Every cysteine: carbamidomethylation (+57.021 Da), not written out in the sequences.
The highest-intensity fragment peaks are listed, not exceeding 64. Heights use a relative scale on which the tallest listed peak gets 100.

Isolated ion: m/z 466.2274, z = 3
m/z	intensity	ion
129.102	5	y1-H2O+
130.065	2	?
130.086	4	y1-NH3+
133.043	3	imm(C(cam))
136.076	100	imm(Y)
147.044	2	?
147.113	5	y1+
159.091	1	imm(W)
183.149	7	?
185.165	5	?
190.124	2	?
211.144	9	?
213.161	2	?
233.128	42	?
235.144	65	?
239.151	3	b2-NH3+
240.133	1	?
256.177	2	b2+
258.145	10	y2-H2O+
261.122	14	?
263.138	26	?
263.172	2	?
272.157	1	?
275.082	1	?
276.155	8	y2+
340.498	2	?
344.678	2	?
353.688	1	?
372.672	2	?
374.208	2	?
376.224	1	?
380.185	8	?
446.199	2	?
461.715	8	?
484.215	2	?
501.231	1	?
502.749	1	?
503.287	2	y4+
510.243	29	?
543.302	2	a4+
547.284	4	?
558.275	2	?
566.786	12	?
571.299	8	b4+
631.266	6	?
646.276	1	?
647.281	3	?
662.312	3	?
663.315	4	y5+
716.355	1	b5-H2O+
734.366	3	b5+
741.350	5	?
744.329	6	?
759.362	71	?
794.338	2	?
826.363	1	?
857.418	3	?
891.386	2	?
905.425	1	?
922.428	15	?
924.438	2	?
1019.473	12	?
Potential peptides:
#1 VRWEYCNLEK 99%
Formula: C62H93N17O18S
Monoisotopic mass: 1395.6605 Da
Error: -0.1 ppm
Share of listed intensity explained: 29%
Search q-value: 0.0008
From protein: Plasminogen (plg, A0A8C4EPU0)
Location: 448-457
Apparently also in the isolation window: YVLPYPDRDEK (3+, m/z 465.57): 263.14 (b2+), 376.22 (b3+), 547.28 (y4+), 662.31 (y5+), 759.36 (y6+), 922.43 (y7+), 1019.47 (y8+)

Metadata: The sample originates from Dicentrarchus labrax. Sample details: material: blood serum. The proteins underwent trypsin digestion. The instrument was Orbitrap Exploris 480.